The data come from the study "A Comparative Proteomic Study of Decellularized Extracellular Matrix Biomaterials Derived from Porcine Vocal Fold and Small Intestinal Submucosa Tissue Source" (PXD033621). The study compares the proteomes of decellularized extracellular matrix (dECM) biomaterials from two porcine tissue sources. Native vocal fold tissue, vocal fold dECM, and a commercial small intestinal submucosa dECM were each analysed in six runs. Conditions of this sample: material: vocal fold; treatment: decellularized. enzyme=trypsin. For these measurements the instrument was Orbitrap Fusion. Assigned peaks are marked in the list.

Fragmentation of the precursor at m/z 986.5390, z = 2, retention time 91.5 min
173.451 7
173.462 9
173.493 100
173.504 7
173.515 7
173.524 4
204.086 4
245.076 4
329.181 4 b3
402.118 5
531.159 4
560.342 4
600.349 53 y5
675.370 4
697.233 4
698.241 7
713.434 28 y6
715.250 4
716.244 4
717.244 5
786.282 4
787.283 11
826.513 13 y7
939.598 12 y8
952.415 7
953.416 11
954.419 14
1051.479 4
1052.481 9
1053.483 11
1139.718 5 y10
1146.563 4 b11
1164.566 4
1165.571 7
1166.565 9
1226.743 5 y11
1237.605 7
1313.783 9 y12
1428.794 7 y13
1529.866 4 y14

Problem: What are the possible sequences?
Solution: {"SIQNTDSSSLLIIPQVTR": "very strong, 99%"}

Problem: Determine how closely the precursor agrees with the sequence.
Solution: A theoretical m/z of 986.5391 puts the error at -0.1 ppm.